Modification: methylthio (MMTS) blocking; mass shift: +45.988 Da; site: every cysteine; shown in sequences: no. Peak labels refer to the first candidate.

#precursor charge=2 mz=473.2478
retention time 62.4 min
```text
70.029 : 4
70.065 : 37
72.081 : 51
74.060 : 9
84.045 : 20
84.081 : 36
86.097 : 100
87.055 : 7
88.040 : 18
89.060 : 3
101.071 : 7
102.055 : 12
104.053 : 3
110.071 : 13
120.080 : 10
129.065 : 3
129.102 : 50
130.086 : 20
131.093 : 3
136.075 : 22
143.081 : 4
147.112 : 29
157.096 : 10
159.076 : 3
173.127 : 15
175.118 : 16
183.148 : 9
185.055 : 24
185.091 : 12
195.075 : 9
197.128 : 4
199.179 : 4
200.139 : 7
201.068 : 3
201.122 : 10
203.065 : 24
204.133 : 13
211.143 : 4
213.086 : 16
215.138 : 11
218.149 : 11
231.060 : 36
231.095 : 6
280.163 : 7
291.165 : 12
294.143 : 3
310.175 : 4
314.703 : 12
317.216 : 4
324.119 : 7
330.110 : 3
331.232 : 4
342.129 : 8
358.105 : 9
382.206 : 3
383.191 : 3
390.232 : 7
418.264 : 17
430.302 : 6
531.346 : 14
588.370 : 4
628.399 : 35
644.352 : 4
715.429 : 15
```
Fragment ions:
mz,ion
147.112,y1 +K
218.149,y2 +A
331.232,y3 +I
418.264,y4 +S
531.346,y5 +I
628.399,y6 +P
314.703,y6^2
715.429,y7 +S
231.060,b2 +DD
129.102,y1-H2O
130.086,y1-NH3
200.139,y2-H2O
201.122,y2-NH3
88.040,a1
203.065,a2
157.096,int. SP-CO
183.148,int. PI-CO
185.091,int. SP
211.143,int. PI
70.065,imm. P
84.081,imm. K-NH3
86.097,imm. L/I
Best hit: DDSPISIAK
Match probability: 0.99
Theoretical neutral mass: 944.4815 Da
Backbone bonds with an ion: 7 of 8
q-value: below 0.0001
Protein: ADP-ribosylation factor guanine nucleotide-exchange factor SEC7 (SEC7, P11075)
Species: Saccharomyces cerevisiae
Measured neutral mass: 944.481 Da
Stretches of unproven order: none

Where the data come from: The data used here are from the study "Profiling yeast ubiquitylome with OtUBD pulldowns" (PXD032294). The material is from Saccharomyces cerevisiae. The study tests an affinity resin built from a high-affinity ubiquitin-binding domain (OtUBD) for enriching ubiquitylated proteins from budding yeast lysates. One experiment compares OtUBD resin with a control resin under native and denaturing lysis. A second compares OtUBD-enriched ubiquitylomes of wild-type yeast with E3 ligase deletion strains (bre1Δ, pib1Δ) by label-free quantitation. Sample conditions: material: whole cell lysate, affinity pulldown eluate; medium: YPD; time: mid-exponential phase. Enzyme: trypsin. The measurements were made on Q Exactive.